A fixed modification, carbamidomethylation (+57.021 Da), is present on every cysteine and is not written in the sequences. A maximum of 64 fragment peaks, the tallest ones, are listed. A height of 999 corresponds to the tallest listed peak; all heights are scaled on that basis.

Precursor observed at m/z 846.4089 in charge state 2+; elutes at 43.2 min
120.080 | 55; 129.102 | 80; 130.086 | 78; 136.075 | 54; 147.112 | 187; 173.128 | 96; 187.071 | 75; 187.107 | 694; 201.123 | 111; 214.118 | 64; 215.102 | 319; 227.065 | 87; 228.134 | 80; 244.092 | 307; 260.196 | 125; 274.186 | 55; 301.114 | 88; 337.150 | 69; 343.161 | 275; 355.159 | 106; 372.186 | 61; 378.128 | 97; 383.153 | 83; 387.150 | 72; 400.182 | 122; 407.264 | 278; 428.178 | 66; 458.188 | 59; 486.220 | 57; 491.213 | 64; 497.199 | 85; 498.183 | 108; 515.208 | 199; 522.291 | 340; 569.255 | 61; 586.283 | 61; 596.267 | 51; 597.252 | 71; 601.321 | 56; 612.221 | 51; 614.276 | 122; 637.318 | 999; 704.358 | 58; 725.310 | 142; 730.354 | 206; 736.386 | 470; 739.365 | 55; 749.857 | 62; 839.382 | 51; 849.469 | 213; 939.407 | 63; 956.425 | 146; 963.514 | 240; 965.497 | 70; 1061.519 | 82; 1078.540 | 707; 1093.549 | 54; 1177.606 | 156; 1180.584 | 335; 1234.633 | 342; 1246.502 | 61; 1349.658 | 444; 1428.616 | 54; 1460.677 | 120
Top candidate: DVQDGVDNLVN[Deamidated]DFLK (99%)
Mods: deamidation on N11; Calculated monoisotopic mass: 1690.8050 Da; Backbone bonds with an ion: 13 of 14; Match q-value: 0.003; Protein's organism: Nezara viridula
Ion assignments: 120.08 (imm(F)), 129.10 (y1-H2O), 130.09 (y1-NH3), 147.11 (y1), 187.11 (a2), 215.10 (b2), 228.13 (int VQ), 244.09 (int QD), 260.20 (y2), 301.11 (int QDG), 343.16 (b3), 378.13 (int N[Deamidated]DF), 387.15 (int DGVD), 400.18 (int VQDG), 407.26 (y3), 458.19 (b4), 491.21 (int N[Deamidated]DFL), 497.20 (b5-H2O), 498.18 (b5-NH3), 515.21 (b5), 522.29 (y4), 586.28 (a6), 596.27 (b6-H2O), 597.25 (b6-NH3), 614.28 (b6), 637.32 (y5), 730.35 (y13-H2O^2+), 736.39 (y6), 739.37 (y13^2+), 849.47 (y7), 939.41 (b9-NH3), 956.43 (b9), 963.51 (y8), 1061.52 (y9-NH3), 1078.54 (y9), 1177.61 (y10), 1234.63 (y11), 1349.66 (y12), 1460.68 (y13-NH3)

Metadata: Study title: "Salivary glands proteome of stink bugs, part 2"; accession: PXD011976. Material from Nezara viridula was analysed. Proteins were digested with trypsin. Source instrument: Q Exactive Plus.